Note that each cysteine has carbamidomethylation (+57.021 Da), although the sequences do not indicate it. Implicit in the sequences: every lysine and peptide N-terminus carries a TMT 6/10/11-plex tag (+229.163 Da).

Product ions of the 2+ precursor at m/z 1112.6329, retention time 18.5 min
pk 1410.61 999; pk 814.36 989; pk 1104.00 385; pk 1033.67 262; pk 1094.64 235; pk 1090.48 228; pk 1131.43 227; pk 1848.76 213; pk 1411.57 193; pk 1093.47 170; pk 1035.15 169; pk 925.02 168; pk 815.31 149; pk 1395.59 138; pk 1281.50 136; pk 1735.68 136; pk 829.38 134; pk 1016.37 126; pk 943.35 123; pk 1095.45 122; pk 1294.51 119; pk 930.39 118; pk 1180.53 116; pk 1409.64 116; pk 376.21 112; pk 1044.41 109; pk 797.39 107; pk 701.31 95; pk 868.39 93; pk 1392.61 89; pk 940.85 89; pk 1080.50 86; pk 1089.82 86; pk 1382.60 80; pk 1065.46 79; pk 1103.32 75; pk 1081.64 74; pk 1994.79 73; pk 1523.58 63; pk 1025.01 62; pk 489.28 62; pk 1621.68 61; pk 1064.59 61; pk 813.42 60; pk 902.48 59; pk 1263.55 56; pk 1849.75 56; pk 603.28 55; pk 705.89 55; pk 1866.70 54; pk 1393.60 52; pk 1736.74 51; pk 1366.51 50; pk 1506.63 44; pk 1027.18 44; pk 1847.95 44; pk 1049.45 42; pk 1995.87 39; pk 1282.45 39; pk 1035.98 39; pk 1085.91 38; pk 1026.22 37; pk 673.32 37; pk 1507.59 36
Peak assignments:
376.21 → y1+ +K
489.28 → y2+ +L
603.28 → y3+ +N
814.36 → y5+ +PN
943.35 → y6+ +E
1044.41 → y7+ +T
1131.43 → y8+ +S
1294.51 → y9+ +Y
1395.59 → y10+ +T
1523.58 → y11+ +Q
940.85 → y12++ +K
701.31 → b2+ +NK
829.38 → b3+ +Q
930.39 → b4+ +T
1093.47 → b5+ +Y
1180.53 → b6+ +S
1281.50 → b7+ +T
1410.61 → b8+ +E
705.89 → b8++
1621.68 → b10+ +PN
1735.68 → b11+ +N
868.39 → b11++
1848.76 → b12+ +L
925.02 → b12++
797.39 → y5-NH3+
1506.63 → y11-NH3+
1263.55 → b7-H2O+
1392.61 → b8-H2O+
673.32 → a2+
902.48 → a4+
1065.46 → a5+
1382.60 → a8+
815.31 → y5+ M+1
1282.45 → b7+ M+1
1411.57 → b8+ M+1
1736.74 → b11+ M+1
1849.75 → b12+ M+1
Top hit: NKQTYSTEPNNLK
Confidence in the match: high, 99%
Molecular formula: C89[13C]12H165N22[15N]3O30
Share of listed intensity explained: 68%
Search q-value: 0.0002
Protein's organism: Homo sapiens
Observed mass: 2223.251 Da
Order not fixed by the main ion series: P9-N10

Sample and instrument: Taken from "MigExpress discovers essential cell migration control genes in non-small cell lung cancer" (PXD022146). The sample was sourced from Homo sapiens. The sample: material: cultured cells (cell lysate); medium: RPMI with 10% FBS. The proteins were cleaved with trypsin. The measurements used Orbitrap Fusion Lumos as the mass spectrometer and CID for fragmentation. Expect fragment mass errors of up to 0.5 m/z.